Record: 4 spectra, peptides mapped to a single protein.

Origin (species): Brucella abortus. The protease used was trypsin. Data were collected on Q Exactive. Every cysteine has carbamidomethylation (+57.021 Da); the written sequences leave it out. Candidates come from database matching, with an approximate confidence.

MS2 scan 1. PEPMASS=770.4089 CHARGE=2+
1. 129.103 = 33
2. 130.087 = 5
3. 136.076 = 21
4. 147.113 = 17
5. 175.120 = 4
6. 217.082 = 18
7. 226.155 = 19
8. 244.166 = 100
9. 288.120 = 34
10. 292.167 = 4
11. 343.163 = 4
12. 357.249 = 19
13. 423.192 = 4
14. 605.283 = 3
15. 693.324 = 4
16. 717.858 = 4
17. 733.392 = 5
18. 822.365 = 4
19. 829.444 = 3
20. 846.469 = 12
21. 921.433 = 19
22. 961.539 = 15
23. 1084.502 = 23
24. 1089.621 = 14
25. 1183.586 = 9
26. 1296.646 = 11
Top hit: TDAYKNEVYVLPK (99%)
Ions assigned:
mz,ion
129.10,y1-H2O+
130.09,y1-NH3+
136.08,imm Y
147.11,y1+
217.08,b2+
226.16,y2-H2O+
244.17,y2+
288.12,b3+
292.17,internal YK
343.16,internal NEV
357.25,y3+
693.32,b6+
822.37,b7+
921.43,b8+
961.54,y8+
1084.50,b9+
1089.62,y9+
1296.65,b11+

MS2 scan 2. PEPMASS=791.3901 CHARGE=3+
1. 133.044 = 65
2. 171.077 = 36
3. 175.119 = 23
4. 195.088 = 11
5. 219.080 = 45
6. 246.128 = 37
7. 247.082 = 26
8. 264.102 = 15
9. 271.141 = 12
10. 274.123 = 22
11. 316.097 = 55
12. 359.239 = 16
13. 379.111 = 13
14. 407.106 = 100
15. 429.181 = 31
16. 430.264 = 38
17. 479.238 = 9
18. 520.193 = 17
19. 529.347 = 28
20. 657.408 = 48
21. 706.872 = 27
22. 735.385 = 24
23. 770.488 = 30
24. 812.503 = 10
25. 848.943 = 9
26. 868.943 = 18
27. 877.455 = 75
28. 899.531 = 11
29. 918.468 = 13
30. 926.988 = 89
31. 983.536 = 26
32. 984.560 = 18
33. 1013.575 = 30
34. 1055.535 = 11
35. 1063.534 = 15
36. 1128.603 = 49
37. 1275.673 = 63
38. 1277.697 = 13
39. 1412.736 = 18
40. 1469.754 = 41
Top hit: DMCIVGNIGHFDNEIQVAALR (99%)
Ions assigned:
mz,ion
133.04,imm C(cam)
175.12,y1+
195.09,internal GH
219.08,a2+
246.13,internal CI-CO
271.14,internal VGN
274.12,internal CI
359.24,y3+
379.11,a3+
407.11,b3+
520.19,b4+
529.35,y5+
657.41,y6+
706.87,y12++
735.39,y13++
770.49,y7+
848.94,y15++
868.94,y16-NH3++
877.46,y16++
899.53,y8+
918.47,y17-NH3++
926.99,y17++
983.54,y18++
1013.58,y9+
1128.60,y10+
1275.67,y11+
1412.74,y12+
1469.75,y13+

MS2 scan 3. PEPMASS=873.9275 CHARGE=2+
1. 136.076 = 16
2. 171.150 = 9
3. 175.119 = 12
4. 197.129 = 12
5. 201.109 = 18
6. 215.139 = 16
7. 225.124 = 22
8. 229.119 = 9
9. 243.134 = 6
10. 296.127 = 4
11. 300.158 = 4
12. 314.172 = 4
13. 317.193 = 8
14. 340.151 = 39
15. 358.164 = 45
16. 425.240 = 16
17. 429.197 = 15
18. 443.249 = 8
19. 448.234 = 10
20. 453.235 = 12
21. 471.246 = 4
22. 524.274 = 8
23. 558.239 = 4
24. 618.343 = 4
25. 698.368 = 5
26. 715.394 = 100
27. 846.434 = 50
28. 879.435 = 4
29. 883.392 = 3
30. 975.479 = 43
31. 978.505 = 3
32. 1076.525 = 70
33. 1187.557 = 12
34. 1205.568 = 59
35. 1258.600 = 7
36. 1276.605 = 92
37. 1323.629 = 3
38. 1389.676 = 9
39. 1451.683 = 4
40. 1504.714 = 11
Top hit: ELDIAETEMPGLMAAR (99%)
Ions assigned:
mz,ion
175.12,y1+
215.14,a2+
225.12,b2-H2O+
229.12,internal LD
243.13,b2+
300.16,internal DIA
317.19,y3+
340.15,b3-H2O+
358.16,b3+
429.20,internal DIAE
443.25,a4+
448.23,y4+
453.24,b4-H2O+
471.25,b4+
524.27,b5-H2O+
618.34,y6+
698.37,y7-NH3+
715.39,y7+
846.43,y8+
975.48,y9+
1076.53,y10+
1187.56,y11-H2O+
1205.57,y11+
1258.60,y12-H2O+
1276.61,y12+
1504.71,y14+
Another precursor seems to contribute: VVDWLEHVTDEQYGG (2+), giving y3+ 296.13, b3+ 314.17, b7+ 879.44, b8+ 978.51, b11+ 1323.63, b12+ 1451.68

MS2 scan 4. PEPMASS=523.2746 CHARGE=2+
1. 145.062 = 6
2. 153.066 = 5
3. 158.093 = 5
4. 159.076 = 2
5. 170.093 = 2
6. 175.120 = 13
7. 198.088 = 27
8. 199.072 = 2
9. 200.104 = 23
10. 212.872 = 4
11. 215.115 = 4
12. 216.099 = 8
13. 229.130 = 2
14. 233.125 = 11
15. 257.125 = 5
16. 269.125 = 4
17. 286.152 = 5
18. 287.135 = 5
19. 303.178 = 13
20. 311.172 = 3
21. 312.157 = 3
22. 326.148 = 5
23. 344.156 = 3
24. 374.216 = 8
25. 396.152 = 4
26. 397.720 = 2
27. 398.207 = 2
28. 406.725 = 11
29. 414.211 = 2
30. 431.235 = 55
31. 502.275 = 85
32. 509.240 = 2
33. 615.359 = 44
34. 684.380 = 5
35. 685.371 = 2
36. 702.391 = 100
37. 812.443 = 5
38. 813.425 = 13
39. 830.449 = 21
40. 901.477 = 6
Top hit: GSAQSLAGAGAR (99%)
Ions assigned:
mz,ion
145.06,b2+
158.09,y1-NH3+
159.08,internal SA
175.12,y1+
198.09,b3-H2O+
200.10,internal AQ
216.10,b3+
229.13,y2-NH3+
257.13,internal AGAG
269.13,internal SAQ-H2O
286.15,y3-NH3+
287.14,internal SAQ
303.18,y3+
326.15,b4-H2O+
344.16,b4+
374.22,y4+
406.73,y9-H2O++
414.21,y5-NH3+
431.24,y5+
502.28,y6+
615.36,y7+
684.38,y8-H2O+
685.37,y8-NH3+
702.39,y8+
812.44,y9-H2O+
813.43,y9-NH3+
830.45,y9+

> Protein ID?
Adenosylhomocysteinase (ahcY, Q57AG3).

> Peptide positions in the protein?
ELDIAETEMPGLMAAR (21-36), GSAQSLAGAGAR (263-274), DMCIVGNIGHFDNEIQVAALR (328-348), TDAYKNEVYVLPK (410-422).

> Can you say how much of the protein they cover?
Coverage = 62/466 residues = 13%.